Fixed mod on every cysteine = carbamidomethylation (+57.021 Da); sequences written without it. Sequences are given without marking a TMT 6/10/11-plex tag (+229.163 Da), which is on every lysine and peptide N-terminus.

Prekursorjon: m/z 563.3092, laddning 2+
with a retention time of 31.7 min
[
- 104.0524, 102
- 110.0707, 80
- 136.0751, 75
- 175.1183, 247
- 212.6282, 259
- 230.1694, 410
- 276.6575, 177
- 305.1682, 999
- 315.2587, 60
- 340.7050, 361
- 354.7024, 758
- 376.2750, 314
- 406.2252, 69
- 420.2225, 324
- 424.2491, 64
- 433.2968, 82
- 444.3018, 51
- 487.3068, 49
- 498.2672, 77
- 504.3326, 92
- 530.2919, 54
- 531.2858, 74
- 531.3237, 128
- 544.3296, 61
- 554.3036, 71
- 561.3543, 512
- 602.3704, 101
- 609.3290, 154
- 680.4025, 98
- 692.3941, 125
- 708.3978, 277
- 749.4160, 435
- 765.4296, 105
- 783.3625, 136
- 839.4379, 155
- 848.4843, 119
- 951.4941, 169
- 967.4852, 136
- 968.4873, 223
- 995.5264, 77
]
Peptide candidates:
1. ITASYADR: 0.90
Matched intensity: 18% | Bonds covered: 5 of 7 | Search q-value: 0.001 | Protein match: Junctional adhesion molecule A (F11R, Q2WGK2)
Peak assignments:
175.1183	y1
783.3625	y7
444.3018	b2
602.3704	b4
765.4296	b5
951.4941	b7
315.2587	a1
554.3036	precursor-H2O++
136.0751	immonium Y
230.1694	tag ion

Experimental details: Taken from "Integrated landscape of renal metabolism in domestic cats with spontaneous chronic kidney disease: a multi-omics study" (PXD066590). The sample derives from Felis catus. Experimental condition: material: kidney cortex. The proteins were cleaved with trypsin. Which instrument? Orbitrap Fusion Lumos.